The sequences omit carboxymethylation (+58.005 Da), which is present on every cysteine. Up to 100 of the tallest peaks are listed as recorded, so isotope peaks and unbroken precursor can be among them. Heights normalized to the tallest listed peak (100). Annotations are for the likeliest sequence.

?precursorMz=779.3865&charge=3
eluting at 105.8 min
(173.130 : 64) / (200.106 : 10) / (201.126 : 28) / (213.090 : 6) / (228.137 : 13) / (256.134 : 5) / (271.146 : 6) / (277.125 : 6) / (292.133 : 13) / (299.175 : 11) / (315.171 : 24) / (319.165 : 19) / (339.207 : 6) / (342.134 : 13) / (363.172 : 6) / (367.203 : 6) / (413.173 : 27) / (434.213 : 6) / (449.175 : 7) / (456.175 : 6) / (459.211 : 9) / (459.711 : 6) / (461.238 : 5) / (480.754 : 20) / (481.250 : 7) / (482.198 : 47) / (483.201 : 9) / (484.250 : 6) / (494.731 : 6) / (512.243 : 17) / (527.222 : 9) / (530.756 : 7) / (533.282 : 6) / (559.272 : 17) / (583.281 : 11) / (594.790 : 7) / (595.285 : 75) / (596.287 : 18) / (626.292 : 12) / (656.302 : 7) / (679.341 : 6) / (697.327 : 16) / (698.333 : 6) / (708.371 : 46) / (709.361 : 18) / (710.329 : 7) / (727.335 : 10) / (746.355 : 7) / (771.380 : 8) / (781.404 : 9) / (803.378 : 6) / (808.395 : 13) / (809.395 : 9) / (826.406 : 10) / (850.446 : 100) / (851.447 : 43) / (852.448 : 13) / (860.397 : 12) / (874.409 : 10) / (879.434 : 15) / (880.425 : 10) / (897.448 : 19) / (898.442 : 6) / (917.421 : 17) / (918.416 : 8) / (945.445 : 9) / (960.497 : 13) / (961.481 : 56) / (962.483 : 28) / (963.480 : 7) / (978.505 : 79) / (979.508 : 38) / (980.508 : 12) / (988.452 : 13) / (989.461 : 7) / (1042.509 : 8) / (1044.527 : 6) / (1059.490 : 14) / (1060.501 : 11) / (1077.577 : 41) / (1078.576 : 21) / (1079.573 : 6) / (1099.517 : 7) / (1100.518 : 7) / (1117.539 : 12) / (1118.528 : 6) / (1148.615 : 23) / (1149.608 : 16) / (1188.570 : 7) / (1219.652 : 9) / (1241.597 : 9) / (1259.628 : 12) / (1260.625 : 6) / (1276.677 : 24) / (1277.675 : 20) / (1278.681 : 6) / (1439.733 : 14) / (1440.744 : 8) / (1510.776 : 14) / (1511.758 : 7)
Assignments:
850.446 y8
978.505 y9
595.285 y5
173.130 a2
961.481 y9-NH3
482.198 y4
708.371 y6
851.447 y8 M+1
1077.577 y10
979.508 y9 M+1
201.126 b2
962.483 y9-NH3 M+1
413.173 internal-PDEA
1276.677 y13
315.171 b3
1148.615 y11
1078.576 y10 M+1
1277.675 y13 M+1
480.754 y9-H2O²⁺
319.165 y3
897.448 b9
596.287 y5 M+1
512.243 internal-PDEAV
1149.608 y11 M+1
879.434 b9-H2O
1510.776 y15
1439.733 y14
292.133 internal-AYG
228.137 internal-IN
960.497 y9-H2O
852.448 y8 M+2
808.395 b8-H2O
342.134 internal-PDE
980.508 y9 M+2
1117.539 b11
583.281 internal-PDEAVA
299.175 internal-AVQ
200.106 internal-QA
826.406 b8
727.335 b7
880.425 b9-NH3
1219.652 y12
483.201 y4 M+1
809.395 b8-H2O M+1
1241.597 b13-H2O
1440.744 y14 M+1
1099.517 b11-H2O
449.175 internal-LM(+31.99)GD
963.480 y9-NH3 M+2
1100.518 b11-H2O M+1
1188.570 b12
656.302 b6
277.125 internal-LM(+31.99)
271.146 internal-QAA
1278.681 y13 M+2
1079.573 y10 M+2
213.090 internal-PD
363.172 internal-AYGA
Putative peptide: SINPDEAVAYGAAVQAAILM(+31.99)GDK
Certainty: good, 90%
Molecular formula: C100H162N26O36S; Precursor error: +0.5 ppm; Bonds covered: 16 of 22; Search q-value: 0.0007; Residues whose order the peaks leave open: S1-I2, P4-E6, G21-K23

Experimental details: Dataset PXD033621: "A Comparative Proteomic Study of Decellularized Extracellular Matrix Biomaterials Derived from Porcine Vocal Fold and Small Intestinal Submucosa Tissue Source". The sample analysed here came from Sus scrofa. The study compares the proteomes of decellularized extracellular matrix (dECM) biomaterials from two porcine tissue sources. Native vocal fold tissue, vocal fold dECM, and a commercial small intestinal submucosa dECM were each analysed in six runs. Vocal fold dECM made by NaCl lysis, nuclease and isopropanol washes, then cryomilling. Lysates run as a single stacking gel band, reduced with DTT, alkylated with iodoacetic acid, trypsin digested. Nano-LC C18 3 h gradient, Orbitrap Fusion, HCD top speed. The digestion used trypsin. The mass spectrometer was Orbitrap Fusion.